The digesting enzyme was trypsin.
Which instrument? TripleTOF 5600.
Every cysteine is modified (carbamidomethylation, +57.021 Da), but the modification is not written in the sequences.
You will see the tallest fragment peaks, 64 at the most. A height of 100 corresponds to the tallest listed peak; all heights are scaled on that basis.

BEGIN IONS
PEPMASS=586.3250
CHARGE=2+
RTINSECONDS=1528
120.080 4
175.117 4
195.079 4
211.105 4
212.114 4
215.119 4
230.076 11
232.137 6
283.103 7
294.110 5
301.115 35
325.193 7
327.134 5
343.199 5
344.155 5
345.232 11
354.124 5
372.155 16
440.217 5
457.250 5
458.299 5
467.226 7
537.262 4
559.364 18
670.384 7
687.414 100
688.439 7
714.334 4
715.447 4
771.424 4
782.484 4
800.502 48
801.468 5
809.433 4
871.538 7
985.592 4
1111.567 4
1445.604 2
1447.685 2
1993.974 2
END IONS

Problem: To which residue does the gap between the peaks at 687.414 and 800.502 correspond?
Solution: The two peaks differ by 113.088; this matches leucine or isoleucine (L/I), residue mass 113.084.

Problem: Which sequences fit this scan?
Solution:
1. ADNAIGATLIGR	very high, 99%

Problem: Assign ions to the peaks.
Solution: y1 = 175.117; y2 = 232.137; y5 = 559.364; y7 = 687.414; y8 = 800.502; y9 = 871.538; y10 = 985.592; b3 = 301.115; b4 = 372.155; b8 = 714.334; y7-NH3 = 670.384; y8-H2O = 782.484; b3-H2O = 283.103; b5-H2O = 467.226; a4 = 344.155; internal DN = 230.076; internal IGAT = 343.199

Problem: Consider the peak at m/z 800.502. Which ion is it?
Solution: The peak at m/z 800.502 belongs to y8, i.e. the last 8 residues (IGATLIGR), charge 1+.